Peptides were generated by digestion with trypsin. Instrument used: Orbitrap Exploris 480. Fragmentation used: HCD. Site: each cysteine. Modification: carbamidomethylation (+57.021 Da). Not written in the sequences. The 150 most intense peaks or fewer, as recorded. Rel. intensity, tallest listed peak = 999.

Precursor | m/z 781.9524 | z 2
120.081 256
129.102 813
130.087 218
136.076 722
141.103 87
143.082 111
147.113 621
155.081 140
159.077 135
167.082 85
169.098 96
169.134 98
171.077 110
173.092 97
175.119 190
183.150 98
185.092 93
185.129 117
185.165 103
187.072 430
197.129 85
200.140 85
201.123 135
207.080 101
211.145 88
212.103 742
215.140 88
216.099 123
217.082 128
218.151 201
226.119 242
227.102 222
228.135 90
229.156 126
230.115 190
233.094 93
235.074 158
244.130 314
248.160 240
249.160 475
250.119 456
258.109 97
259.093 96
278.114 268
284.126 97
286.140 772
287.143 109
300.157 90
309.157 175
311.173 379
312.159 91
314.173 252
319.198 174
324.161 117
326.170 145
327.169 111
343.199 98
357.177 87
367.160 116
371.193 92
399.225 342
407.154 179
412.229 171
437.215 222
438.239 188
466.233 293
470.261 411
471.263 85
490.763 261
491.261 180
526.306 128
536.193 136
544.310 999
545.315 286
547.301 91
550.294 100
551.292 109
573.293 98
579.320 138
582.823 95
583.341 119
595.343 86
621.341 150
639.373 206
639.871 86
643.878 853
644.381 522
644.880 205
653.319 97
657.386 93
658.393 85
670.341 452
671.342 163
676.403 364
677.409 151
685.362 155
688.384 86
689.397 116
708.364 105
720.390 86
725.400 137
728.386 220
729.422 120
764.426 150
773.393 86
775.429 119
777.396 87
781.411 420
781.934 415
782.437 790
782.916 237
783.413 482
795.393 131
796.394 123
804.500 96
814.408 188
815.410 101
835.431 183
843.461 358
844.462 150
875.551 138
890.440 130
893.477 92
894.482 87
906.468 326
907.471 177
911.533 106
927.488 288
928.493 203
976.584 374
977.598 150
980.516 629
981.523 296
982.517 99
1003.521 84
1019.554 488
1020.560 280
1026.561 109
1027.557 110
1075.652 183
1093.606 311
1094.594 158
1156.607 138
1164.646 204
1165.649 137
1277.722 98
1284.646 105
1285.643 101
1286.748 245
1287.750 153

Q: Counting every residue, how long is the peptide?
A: Length: 14 residues.

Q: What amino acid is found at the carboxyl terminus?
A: Lysine, K.

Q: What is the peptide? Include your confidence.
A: YIPNVTAKPFALTK
Reliability: 0.98

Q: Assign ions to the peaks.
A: 147.113 = y1 +K | 248.160 = y2 +T | 676.403 = y6 | 804.500 = y7 +K | 976.584 = y9 +TA | 1075.652 = y10 +V | 1286.748 = y12 +PN | 643.878 = y12^2 | 129.102 = y1-H2O | 130.087 = y1-NH3 | 249.160 = a2 | 311.173 = int. PNV | 120.081 = immonium F | 136.076 = immonium Y | 644.381 = y12^2 M+1 | 644.880 = y12^2 M+2 | 677.409 = y6 M+1 | 1287.750 = y12 M+1

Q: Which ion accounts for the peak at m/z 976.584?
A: The signal at m/z 976.584 corresponds to y9, namely the last 9 residues (TAKPFALTK), charge 1+.